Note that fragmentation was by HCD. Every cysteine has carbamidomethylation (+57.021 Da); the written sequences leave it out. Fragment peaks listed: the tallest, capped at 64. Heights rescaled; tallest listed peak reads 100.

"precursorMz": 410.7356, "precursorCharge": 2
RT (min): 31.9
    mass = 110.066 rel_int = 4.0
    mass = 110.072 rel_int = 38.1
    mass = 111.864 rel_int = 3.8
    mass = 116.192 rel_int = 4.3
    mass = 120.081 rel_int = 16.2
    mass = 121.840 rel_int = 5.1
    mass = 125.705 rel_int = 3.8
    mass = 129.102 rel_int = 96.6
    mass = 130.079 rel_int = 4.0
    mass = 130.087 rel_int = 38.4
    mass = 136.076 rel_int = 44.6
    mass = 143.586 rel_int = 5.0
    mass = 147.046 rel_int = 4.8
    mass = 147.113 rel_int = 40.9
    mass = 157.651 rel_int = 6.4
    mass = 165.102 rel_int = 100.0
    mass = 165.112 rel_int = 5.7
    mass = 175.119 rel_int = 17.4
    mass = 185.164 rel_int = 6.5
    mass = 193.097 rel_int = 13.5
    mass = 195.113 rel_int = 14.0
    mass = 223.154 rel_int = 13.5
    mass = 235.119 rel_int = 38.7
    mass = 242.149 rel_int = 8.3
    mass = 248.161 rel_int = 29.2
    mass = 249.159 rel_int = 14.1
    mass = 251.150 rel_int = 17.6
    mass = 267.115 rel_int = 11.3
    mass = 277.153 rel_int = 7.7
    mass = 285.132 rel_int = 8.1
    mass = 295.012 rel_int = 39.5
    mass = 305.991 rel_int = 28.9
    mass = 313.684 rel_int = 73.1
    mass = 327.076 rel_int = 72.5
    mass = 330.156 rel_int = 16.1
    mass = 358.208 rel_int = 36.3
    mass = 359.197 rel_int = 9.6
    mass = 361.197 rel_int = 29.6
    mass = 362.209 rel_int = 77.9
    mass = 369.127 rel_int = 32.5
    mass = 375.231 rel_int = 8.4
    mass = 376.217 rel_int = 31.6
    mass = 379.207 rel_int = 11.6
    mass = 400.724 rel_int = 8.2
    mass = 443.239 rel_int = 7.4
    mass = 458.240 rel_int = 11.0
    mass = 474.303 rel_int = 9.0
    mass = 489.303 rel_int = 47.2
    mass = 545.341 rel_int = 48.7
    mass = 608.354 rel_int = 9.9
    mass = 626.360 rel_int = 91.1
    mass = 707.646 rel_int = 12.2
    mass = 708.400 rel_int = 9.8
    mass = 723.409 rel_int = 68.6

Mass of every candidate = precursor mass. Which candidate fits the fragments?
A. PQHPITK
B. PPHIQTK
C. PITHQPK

B (PPHIQTK).

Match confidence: high, 99%
Peaks accounted for:
* 110.072 = immonium H
* 129.102 = y1-H2O
* 130.087 = y1-NH3
* 147.113 = y1
* 195.113 = b2
* 223.154 = int. HI-CO
* 235.119 = int. PH
* 242.149 = int. IQ
* 248.161 = y2
* 251.150 = int. HI
* 313.684 = y5++
* 358.208 = y3-H2O
* 359.197 = y3-NH3
* 362.209 = y6++
* 376.217 = y3
* 379.207 = int. HIQ
* 489.303 = y4
* 608.354 = y5-H2O
* 626.360 = y5
* 723.409 = y6